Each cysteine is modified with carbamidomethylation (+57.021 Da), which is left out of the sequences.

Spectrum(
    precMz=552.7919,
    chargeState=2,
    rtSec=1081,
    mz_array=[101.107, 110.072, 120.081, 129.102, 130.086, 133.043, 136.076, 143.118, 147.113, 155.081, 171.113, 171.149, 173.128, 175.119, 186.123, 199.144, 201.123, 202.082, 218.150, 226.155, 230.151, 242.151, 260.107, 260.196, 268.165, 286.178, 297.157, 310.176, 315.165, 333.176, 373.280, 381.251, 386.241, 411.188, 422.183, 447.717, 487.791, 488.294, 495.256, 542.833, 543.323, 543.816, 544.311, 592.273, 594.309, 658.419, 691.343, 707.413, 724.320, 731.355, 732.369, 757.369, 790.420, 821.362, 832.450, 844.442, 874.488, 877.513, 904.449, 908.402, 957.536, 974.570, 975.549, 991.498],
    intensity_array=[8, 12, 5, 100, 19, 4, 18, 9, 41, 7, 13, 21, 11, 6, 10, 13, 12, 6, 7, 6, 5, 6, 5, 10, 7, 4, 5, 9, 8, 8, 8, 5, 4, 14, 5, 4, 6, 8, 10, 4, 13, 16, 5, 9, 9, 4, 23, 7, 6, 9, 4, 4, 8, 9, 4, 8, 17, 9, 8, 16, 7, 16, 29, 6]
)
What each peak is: 101.107 is imm(K); 129.102 is y(1)-H2O; 130.086 is y(1)-NH3; 133.043 is imm(C(cam)); 147.113 is y(1); 173.128 is a(2); 201.123 is b(2); 218.150 is y(2); 297.157 is b(3)-H2O; 315.165 is b(3); 333.176 is y(3); 592.273 is y(5); 691.343 is y(6); 790.420 is y(7); 904.449 is y(8)
Potential peptides:
1. LSNVVCVDAK | 99%
Modifications: only the fixed ones; Elemental formula: C46H81N13O16S; Share of listed intensity explained: 38%; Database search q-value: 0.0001; Neutral mass: 1103.569 Da; Residues whose order the peaks leave open: L1-S2, C6-V7
Apparently also in the isolation window: KTSEAVDILK [z=2] - 230.151 is b(2); 260.196 is y(2); 373.280 is y(3); 731.355 is b(7); 844.442 is b(8); 874.488 is y(8)

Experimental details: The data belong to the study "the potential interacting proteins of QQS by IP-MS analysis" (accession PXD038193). The biological material was derived from Arabidopsis thaliana. Sample details: material: anthers; time: flower stage 12-15; genotype: QQS overexpression (35S:QQS-Flag); extract: anti-FLAG immunoprecipitation. Digestion of the proteins employed trypsin. Setup: LTQ, HCD.